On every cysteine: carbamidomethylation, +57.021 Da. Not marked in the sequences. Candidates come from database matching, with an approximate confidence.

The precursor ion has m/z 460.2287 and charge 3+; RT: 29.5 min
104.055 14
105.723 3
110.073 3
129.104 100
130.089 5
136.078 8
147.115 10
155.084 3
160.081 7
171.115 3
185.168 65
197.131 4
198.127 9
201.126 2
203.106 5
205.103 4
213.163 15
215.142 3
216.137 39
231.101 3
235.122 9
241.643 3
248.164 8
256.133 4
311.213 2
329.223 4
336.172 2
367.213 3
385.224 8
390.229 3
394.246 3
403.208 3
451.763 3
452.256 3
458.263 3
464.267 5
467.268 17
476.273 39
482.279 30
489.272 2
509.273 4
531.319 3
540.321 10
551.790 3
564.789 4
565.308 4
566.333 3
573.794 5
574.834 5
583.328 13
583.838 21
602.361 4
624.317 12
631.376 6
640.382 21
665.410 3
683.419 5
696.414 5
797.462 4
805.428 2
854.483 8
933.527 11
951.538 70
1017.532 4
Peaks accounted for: 147.12 = y1; 489.27 = y4; 602.36 = y5; 394.25 = y7++; 451.76 = y8++; 1017.53 = y9; 509.27 = y9++; 573.79 = y10++; 624.32 = y11++; 129.10 = y1-H2O; 130.09 = y1-NH3; 564.79 = y10-H2O++; 205.10 = a2; 104.06 = imm M
Ranking:
1) MTEDN[+0.9840]GKLDQVK (fairly high)
PTMs: deamidation on N5; Molecular formula: C56H95N15O23S; Precursor mass error: +14.3 ppm; Intensity explained: 25%; Backbone bonds with an ion: 8 of 11; Measured neutral mass: 1377.664 Da

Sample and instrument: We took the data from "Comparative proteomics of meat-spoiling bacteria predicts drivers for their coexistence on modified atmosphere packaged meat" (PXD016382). Protease: trypsin. Mass spectrometer: Q Exactive HF-X. Fragmentation method: HCD.